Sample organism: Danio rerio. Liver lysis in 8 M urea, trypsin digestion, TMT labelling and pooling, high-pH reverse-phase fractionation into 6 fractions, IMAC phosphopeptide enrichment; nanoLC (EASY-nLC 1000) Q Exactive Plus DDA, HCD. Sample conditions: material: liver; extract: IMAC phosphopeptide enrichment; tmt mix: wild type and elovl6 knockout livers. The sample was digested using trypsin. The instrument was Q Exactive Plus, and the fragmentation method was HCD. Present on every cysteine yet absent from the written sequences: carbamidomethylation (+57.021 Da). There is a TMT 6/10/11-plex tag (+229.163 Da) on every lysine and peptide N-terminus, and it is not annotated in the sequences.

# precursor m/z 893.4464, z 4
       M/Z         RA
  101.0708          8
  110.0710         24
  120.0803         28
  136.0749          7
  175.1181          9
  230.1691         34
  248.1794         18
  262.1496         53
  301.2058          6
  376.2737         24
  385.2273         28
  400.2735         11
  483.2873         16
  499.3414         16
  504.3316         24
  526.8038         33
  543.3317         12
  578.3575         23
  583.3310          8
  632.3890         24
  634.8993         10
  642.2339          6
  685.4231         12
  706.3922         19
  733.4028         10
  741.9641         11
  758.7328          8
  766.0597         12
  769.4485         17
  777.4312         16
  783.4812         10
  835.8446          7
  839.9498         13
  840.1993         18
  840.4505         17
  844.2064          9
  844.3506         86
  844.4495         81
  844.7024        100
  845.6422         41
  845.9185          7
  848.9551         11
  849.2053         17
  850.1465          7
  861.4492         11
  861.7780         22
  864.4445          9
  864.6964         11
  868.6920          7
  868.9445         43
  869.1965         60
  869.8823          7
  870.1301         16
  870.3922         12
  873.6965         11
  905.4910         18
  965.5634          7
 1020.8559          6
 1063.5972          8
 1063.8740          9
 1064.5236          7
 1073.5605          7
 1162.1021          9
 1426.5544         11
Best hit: AVVPSKDITLT[Phospho]S[Phospho]DEEAEDSPVHQQK [0.70]; else AVVPSKDITLT[Phospho]SDEEAEDS[Phospho]PVHQQK [0.15]; else AVVPSKDITLTS[Phospho]DEEAEDS[Phospho]PVHQQK [0.10]
Taxon: Danio rerio
Observed mass: 3569.756 Da
Annotation under the best match: 869.1965 (precursor-H3PO4++++ isotope), 868.9445 (precursor-H3PO4++++), 230.1691 (whole tag), 526.8038 (y7++), 385.2273 (y4++), 376.2737 (y1), 504.3316 (y2), 632.3890 (y3), 110.0710 (imm(H)), 578.3575 (b7++), 769.4485 (y4), 499.3414 (b3), 483.2873 (y6++), 685.4231 (b9++), 400.2735 (b2), 741.9641 (b10++), 783.4812 (b11-H3PO4++), 634.8993 (b8++), 101.0708 (imm(Q)), 965.5634 (y6), 301.2058 (b1)